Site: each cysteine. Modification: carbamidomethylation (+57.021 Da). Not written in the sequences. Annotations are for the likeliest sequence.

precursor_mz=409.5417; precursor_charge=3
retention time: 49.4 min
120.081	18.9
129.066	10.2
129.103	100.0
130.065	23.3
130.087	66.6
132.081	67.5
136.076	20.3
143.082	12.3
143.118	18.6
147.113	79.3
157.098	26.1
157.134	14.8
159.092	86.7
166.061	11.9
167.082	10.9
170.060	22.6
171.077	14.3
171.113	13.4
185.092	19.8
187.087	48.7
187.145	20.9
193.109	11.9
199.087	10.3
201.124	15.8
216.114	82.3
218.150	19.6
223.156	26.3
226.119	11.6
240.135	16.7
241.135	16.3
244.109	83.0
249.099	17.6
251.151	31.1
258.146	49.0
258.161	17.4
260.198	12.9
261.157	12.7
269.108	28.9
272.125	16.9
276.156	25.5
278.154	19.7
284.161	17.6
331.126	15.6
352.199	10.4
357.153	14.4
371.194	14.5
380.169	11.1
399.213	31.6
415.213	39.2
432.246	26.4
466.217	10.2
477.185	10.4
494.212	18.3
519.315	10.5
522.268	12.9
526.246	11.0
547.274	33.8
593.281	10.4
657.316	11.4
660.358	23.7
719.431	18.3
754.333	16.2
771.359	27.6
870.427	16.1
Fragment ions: y1 +K = 147.113, y2 +M = 278.154, y3 +H = 415.213, y5 +NQ = 657.316, y6 +N = 771.359, y7 +V = 870.427, b2 +LG = 171.113, y1-H2O = 129.103, y1-NH3 = 130.087, y4-NH3 = 526.246, y6-NH3 = 754.333, a2 = 143.118, internal-NNQ = 357.153, internal-NQH = 380.169, internal-NNQH = 494.212, immonium W = 159.092
Putative peptide: LGWVNNQHMK
Confidence: very high, 99%
Mods: none
Elemental formula: C54H83N17O14S
Precursor mass error: +0.5 ppm
Explained intensity: 33%
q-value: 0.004
Protein: Glutamate--tRNA ligase (gltX, Q8RDZ8)
Protein's organism: Fusobacterium nucleatum
Observed mass: 1225.603 Da

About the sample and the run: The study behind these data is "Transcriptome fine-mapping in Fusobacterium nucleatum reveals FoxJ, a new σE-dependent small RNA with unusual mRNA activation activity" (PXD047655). The sample was sourced from Fusobacterium nucleatum subsp. nucleatum ATCC 23726. Sample details: strain: ATCC 23726; material: cells; genome: NZ_CP028109.1. Enzyme used for proteolysis: trypsin. MS2 spectra: HCD, acquired on Orbitrap Fusion.